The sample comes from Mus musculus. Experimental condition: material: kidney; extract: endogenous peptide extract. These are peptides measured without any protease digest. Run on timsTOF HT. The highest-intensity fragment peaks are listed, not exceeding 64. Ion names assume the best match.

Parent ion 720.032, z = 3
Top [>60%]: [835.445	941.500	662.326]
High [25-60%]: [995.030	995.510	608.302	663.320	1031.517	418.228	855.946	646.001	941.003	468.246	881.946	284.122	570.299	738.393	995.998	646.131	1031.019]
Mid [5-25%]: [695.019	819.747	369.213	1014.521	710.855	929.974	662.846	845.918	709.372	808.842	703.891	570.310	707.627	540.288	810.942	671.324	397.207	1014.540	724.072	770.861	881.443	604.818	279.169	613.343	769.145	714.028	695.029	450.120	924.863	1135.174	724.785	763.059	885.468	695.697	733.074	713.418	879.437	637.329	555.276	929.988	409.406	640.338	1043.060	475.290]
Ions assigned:
570.299 → y5
738.393 → y7 +PA
835.445 → y8 +P
418.228 → y8++
709.372 → y13++
845.918 → y16++ +SEG
881.443 → y17++ +A
995.510 → y19++ +DL
1031.019 → y20++ +A
284.122 → b3 +PAD
397.207 → b4 +L
468.246 → b5 +A
555.276 → b6 +S
540.288 → b11++
604.818 → b12++ +E
662.326 → b13++ +D
710.855 → b14++ +P
369.213 → a4
714.028 → precursor-H2O+++
613.343 → int PPAPHL
1031.517 → y20++ isotope
ID: PADLASEGPKLEDPPAPHLFG
How sure: 99%
PTMs: none
Formula: C98H148N24O31
Calculated monoisotopic mass: 2157.0742 Da
Matched intensity: 42%
Species: Mus musculus
Precursor neutral mass: 2157.074 Da